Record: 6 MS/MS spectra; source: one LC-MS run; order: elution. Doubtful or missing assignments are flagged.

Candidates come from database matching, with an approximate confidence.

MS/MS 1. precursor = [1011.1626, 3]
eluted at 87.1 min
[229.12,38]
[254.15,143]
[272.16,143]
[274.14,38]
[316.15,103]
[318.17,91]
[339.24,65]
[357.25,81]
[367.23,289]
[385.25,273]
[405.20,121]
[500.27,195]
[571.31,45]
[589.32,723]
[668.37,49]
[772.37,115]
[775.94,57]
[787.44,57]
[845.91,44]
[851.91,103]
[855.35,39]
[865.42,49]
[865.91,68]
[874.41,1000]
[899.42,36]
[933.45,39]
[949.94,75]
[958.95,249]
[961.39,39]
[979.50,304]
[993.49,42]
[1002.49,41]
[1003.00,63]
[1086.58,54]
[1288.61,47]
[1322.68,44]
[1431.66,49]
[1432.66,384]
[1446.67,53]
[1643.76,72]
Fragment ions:
y_14++ 865.91
b_4 385.25
b_13 1446.67
b_14++ +P 772.37
y_4-NH3 589.32
y_7-H2O 993.49
b_4-H2O 367.23
a_4 357.25
SIA-H2O internal 254.15
SIA internal 272.16
TTA internal 274.14
Call: LSIASADRWSDPM[Oxidation]PTTATTFEEFRQR picked at isotope +2
Conf.: possible

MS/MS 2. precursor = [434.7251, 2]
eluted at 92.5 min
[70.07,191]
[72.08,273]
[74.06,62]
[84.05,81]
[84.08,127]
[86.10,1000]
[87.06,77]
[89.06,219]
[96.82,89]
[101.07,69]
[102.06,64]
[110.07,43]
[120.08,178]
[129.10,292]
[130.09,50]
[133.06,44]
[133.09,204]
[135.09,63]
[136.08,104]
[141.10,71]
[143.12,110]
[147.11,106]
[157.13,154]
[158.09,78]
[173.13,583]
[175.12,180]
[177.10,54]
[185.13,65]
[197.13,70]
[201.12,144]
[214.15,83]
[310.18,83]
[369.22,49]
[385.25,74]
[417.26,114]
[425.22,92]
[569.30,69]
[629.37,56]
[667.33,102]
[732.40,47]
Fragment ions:
y_1 +K 147.11
y_2 +Y 310.18
y_5 +EDI 667.33
b_2 +SI 201.12
y_1-H2O 129.10
y_1-NH3 130.09
a_2 173.13
prec-H2O++ 425.22
imm. E-H2O 84.05
imm. K-NH3 84.08
imm. L/I 86.10
imm. E 102.06
imm. Y 136.08
Call: SIEDIYK picked at isotope +1
Conf.: unlikely

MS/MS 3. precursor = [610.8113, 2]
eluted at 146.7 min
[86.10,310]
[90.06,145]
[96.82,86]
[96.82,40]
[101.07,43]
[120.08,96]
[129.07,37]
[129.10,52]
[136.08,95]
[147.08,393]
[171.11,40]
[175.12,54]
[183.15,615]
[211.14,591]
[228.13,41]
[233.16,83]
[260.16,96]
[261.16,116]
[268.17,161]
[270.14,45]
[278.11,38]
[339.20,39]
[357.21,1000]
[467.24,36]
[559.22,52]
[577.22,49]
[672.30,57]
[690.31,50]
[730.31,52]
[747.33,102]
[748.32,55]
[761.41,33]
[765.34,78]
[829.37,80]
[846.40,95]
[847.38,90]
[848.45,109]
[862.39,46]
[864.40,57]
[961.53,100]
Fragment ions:
y_1 +A 90.06
y_2 +G 147.08
y_3 +I 260.16
y_4 +P 357.21
b_7 765.34
b_8 +V 864.40
y_2-H2O 129.07
y_4-H2O 339.20
b_5-H2O 577.22
b_6-H2O 690.31
b_7-H2O 747.33
b_7-NH3 748.32
b_8-H2O 846.40
b_8-NH3 847.38
LG internal 171.11
PI-CO internal 183.15
PI internal 211.14
PIG internal 268.17
YN internal 278.11
imm. L/I 86.10
imm. Y 136.08
Call: ETYNSLGVPIGA
Conf.: probable
Modified residues: none
Molecular formula: C54H85N13O19
Mass error: -0.3 ppm
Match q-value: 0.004
Stretches of unproven order: E1-G7

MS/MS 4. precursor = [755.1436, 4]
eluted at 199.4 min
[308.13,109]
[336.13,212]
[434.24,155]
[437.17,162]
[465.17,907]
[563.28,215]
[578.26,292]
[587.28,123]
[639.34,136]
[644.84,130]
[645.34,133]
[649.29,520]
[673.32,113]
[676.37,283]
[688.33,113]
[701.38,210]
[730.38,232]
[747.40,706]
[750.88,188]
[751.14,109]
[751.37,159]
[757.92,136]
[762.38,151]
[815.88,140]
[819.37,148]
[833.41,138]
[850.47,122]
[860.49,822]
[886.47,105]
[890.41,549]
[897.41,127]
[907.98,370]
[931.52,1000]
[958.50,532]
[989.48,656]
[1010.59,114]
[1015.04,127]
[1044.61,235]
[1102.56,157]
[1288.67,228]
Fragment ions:
y_12 1288.67
y_12++ 644.84
y_13++ +I 701.38
y_14++ +L 757.92
y_16++ +GQ 850.47
y_17++ +N[Deamidated] 907.98
y_18++ +T 958.50
y_18+++ 639.34
y_19++ +L 1015.04
b_6 688.33
b_7 +M 819.37
b_8 +A 890.41
b_9 +V 989.48
b_10 +L 1102.56
prec-NH3++++ 750.88
y_12++ isotope 645.34
Call: KAMLEDMAVLTN[Deamidated]GQLITEDAGLKLENAK
Conf.: probable
Modified residues: deamidation on N12
Molecular formula: C129H221N33O45S2
Mass error: -0.3 ppm
Stretches of unproven order: K1-D6, G13-Q14, T17-K28

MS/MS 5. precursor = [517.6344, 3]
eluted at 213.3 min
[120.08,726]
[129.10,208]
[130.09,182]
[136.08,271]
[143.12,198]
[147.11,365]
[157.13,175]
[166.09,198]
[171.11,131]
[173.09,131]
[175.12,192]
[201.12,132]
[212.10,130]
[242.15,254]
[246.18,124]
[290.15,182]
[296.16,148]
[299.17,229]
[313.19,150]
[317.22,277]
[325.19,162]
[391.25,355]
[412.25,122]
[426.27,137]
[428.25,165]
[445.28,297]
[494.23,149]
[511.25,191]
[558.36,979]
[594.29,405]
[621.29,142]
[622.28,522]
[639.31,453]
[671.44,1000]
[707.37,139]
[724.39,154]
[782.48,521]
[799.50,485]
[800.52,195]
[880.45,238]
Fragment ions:
y_1 +K 147.11
y_2 +V 246.18
y_3 +A 317.22
y_4 +Q 445.28
y_5 +L 558.36
y_6 +I 671.44
y_7 +Q 799.50
b_3 +GPG 212.10
b_4 +L 325.19
b_5 +E[Carbamidomethyl] 511.25
b_7 +AG 639.31
b_9 +LQ 880.45
y_1-H2O 129.10
y_1-NH3 130.09
y_4-NH3 428.25
y_7-NH3 782.48
GL-CO internal 143.12
GL internal 171.11
LQ internal 242.15
GLQ internal 299.17
LQA internal 313.19
GLQI internal 412.25
ILQA internal 426.27
Call: GPGLE[Carbamidomethyl]AGLQILQAVK
Conf.: possible
Alternative assignments: [Carbamidomethyl]-GPGLEAGLQILQAVK (unlikely)
The site of the modification is ambiguous.

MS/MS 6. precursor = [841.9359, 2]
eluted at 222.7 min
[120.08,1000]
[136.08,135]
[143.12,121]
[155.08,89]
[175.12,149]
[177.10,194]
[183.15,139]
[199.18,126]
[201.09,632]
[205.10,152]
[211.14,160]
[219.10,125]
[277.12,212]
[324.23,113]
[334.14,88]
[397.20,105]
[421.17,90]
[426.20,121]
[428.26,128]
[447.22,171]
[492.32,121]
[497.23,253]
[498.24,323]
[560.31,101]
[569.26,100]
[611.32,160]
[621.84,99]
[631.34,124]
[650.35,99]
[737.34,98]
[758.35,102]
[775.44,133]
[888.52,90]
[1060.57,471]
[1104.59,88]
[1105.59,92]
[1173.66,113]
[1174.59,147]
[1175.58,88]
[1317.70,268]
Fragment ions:
y_2 +EA 219.10
b_2 +IP 211.14
b_3 +I 324.23
b_5 +PA 492.32
b_8 +PAD 775.44
b_9 +L 888.52
b_11 +GD 1060.57
b_12 +L 1173.66
b_14 +SG 1317.70
y_2-H2O 201.09
a_2 183.15
GF-CO internal 177.10
GF internal 205.10
FE internal 277.12
GFE internal 334.14
SGFE internal 421.17
PADLGD internal 569.26
imm. F 120.08
Call: IPIPAPADLGDLSGFEA
Conf.: confident
Modified residues: none
Molecular formula: C77H119N17O25
Mass error: +0.6 ppm
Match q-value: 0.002
Stretches of unproven order: I1-P2, P4-A5, P6-D8, G10-D11, S13-G14, E16-A17

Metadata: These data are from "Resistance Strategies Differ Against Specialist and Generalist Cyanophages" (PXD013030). Experimental condition: organism: Synechococcus; treatment: uninfected. Digestion protease: trypsin. Acquired on Q Exactive with HCD.